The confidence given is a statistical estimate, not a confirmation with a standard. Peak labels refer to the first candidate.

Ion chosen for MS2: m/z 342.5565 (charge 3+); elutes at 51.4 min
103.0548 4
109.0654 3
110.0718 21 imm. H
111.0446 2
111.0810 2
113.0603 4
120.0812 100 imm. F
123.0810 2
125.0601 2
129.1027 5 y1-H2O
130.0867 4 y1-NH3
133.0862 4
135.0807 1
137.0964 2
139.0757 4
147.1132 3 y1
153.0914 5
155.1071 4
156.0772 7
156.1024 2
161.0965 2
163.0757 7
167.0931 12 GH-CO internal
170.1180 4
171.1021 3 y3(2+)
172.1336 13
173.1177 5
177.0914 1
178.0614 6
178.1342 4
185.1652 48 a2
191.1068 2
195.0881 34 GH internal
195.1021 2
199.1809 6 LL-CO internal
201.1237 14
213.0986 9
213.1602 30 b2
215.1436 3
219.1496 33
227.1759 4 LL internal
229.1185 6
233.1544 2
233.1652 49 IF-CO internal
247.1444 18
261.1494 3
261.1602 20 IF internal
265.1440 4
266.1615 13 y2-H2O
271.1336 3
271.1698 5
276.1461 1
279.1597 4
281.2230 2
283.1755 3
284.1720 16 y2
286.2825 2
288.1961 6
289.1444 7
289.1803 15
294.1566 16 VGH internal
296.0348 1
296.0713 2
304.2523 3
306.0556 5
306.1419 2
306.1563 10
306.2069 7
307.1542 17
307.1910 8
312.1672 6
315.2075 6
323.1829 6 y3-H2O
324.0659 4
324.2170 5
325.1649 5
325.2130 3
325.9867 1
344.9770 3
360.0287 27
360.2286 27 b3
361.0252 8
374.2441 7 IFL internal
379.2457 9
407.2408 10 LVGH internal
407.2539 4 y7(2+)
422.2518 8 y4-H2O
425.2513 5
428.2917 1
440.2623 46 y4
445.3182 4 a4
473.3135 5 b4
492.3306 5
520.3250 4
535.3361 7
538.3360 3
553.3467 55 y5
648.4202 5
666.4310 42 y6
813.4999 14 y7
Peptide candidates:
- VIFLLVGHK, low
- IVFLLVGHK, low
Different peptides fit this precursor.

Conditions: The sample was taken from Homo sapiens. Digestion was done with trypsin. Fragmentation type: HCD.